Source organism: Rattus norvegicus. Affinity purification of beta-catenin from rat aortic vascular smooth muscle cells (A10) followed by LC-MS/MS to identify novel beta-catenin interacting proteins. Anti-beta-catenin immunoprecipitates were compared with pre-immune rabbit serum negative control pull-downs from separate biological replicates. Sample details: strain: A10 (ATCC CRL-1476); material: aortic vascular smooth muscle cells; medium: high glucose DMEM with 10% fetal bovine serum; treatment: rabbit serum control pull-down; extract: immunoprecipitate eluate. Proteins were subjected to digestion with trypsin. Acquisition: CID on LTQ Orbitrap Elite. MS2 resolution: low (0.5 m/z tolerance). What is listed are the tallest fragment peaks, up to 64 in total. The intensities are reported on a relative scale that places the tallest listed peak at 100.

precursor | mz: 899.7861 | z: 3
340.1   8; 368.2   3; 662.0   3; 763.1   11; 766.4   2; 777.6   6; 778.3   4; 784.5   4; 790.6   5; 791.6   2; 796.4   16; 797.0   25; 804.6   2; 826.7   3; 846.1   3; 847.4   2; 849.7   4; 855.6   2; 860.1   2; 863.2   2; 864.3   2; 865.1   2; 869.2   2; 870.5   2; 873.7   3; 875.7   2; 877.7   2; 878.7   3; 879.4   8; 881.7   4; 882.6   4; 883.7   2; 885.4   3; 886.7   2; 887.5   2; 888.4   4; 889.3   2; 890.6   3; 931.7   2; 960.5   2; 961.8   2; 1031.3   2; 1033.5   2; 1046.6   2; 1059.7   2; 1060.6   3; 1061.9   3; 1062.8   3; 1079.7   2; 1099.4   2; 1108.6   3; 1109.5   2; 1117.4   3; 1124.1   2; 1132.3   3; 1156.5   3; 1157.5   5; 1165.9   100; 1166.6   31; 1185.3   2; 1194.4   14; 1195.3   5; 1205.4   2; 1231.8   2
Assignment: [Carbamidomethyl]-YFPDGTVTWQVDGKPLTTGIETSK (confidence 25%); else YFPDGTVTWQVD[Carbamidomethyl]GKPLTTGIETSK (confidence 5%); else something else (confidence 70%)
Same sequence; the site is what is uncertain.
Matched peaks, taking the likeliest candidate: a2 (340.1), b2 (368.2), y20++ (1059.7), y22++ (1165.9)